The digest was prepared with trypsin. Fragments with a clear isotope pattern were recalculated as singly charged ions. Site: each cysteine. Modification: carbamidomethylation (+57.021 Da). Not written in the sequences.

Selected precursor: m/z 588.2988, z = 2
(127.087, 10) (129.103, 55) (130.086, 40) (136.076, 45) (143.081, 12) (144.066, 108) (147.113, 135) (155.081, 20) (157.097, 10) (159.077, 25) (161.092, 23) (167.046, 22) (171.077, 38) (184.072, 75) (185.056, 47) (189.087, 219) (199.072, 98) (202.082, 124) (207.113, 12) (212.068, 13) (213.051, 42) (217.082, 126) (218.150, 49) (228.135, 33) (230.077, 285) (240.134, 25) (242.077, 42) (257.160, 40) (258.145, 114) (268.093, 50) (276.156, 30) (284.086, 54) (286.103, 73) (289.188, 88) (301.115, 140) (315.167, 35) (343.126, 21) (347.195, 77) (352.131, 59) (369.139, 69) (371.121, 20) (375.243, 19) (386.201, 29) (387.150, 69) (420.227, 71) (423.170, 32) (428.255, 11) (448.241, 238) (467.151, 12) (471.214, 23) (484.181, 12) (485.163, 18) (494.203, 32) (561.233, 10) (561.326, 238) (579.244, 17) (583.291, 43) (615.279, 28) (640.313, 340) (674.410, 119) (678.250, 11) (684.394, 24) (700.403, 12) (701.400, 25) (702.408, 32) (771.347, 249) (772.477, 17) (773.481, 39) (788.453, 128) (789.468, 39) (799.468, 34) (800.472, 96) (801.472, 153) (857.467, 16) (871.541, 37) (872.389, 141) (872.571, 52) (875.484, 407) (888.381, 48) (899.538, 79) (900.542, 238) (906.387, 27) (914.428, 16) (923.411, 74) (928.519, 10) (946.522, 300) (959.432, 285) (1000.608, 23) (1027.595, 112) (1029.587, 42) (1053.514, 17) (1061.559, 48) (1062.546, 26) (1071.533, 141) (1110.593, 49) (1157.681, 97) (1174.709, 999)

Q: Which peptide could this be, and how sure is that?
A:
1. NDASNIITAEK | 0.99

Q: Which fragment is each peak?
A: y1 (147.113), y2 (276.156), y3 (347.195), y4 (448.241), y5 (561.326), y6 (674.410), y7 (788.453), y8 (875.484), y9 (946.522), y10 (1061.559), b2 (230.077), b3 (301.115), b6 (615.279), y1-H2O (129.103), y1-NH3 (130.086), y2-H2O (258.145), y8-H2O (857.467), y9-H2O (928.519), b2-H2O (212.068), b2-NH3 (213.051), b3-NH3 (284.086), b4-NH3 (371.121), b5-H2O (484.181), b5-NH3 (485.163), a2 (202.082), internal SNI (315.167), internal ASNI (386.201)

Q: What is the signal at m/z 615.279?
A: m/z 615.279 is due to b6, that is, the first 6 residues (NDASNI), charge 1+.

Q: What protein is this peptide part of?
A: Brefeldin A-inhibited guanine nucleotide-exchange protein 1 isoform X1 (LOC118272918, A0A2H1V359, Spodoptera frugiperda), residues 70 to 80; number of other genes with the same peptide: 2.

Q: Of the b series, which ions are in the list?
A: b2, b3 and b6.